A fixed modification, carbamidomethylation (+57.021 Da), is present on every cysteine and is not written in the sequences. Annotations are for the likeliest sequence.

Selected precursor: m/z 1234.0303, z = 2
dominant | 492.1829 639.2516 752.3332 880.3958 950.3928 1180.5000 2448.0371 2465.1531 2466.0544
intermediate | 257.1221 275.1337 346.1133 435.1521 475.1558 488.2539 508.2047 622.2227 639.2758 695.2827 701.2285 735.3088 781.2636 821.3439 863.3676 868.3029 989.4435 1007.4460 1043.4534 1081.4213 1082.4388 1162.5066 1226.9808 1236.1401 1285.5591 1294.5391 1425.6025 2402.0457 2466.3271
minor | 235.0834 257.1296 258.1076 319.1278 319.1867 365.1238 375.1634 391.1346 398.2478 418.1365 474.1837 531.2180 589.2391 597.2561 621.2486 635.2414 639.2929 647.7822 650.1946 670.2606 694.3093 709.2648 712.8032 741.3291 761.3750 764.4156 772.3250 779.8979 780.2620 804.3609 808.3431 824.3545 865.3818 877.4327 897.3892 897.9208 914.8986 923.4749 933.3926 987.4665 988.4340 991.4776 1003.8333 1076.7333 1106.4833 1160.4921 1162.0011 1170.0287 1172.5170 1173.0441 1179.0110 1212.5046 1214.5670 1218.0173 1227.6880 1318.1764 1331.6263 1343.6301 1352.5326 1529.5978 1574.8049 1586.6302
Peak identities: 275.1337 y2 +QQ, 492.1829 y4 +GC, 639.2516 y5 +F, 752.3332 y6 +L, 880.3958 y7 +Q, 1043.4534 y8 +Y, 375.1634 b3 +ITC, 488.2539 b4 +L, 821.3439 b7 +GM[Oxidation]E, 950.3928 b8 +E, 257.1221 y2-18, 258.1076 y2-17, 418.1365 y3-17, 475.1558 y4-17, 622.2227 y5-17, 735.3088 y6-17, 863.3676 y7-17, 346.1133 internal-GCQ, 365.1238 internal-FGC
Putative peptide: ITCLGM[Oxidation]EEM[Oxidation]VDIYQLFGCQQ (prob. 99%)
Monoisotopic mass: 2466.0575 Da; Mass error: -4.7 ppm; Backbone bonds with an ion: 10 of 19; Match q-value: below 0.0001

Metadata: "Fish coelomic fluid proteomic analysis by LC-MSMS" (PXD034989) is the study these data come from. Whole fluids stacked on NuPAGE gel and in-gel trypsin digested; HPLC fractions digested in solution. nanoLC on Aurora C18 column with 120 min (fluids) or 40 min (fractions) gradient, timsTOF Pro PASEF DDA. The proteins underwent trypsin digestion. For these measurements the instrument was timsTOF Pro.